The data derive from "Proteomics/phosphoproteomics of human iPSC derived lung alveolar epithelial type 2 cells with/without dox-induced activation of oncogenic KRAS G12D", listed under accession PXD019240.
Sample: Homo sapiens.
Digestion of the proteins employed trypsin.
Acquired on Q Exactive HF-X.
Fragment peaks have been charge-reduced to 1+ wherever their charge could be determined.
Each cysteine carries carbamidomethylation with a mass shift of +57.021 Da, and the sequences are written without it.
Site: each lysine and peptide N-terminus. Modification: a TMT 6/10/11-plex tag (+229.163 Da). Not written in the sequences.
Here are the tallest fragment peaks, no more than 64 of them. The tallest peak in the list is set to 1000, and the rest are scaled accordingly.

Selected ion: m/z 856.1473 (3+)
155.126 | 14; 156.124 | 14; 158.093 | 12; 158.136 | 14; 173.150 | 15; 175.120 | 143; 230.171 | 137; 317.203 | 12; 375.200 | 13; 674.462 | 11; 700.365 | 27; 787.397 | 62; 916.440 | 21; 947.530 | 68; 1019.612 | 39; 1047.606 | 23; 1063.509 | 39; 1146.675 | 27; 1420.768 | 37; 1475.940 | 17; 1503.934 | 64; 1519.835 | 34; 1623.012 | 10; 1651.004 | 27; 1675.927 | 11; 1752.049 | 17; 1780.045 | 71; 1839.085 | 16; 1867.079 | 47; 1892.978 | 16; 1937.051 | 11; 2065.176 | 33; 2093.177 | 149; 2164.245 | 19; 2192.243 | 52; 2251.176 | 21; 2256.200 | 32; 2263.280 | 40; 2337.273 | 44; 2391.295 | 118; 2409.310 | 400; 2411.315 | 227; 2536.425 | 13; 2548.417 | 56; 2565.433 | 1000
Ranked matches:
  SKGCGVVKFESPEVAER	high
Mods: only the fixed ones
Formula: C104[13C]12H191N26[15N]3O33S
Calculated monoisotopic mass: 2565.4193 Da
Precursor mass error: +0.3 ppm
Source protein: Heterogeneous nuclear ribonucleoprotein M (HNRNPM, P52272)
Protein's organism: Homo sapiens
Marked peaks: 158.093 y1-NH3, 175.120 y1, 230.171 tag ion, 317.203 b1, 375.200 y3, 674.462 b2, 700.365 y6, 787.397 y7, 916.440 y8, 1019.612 a6, 1047.606 b6, 1063.509 y9, 1146.675 b7, 1420.768 y10, 1475.940 a8, 1503.934 b8, 1519.835 y11, 1623.012 a9, 1651.004 b9, 1675.927 y13, 1752.049 a10, 1780.045 b10, 1839.085 a11, 1867.079 b11, 1892.978 y15, 2065.176 a13, 2093.177 b13, 2164.245 a14, 2192.243 b14, 2263.280 b15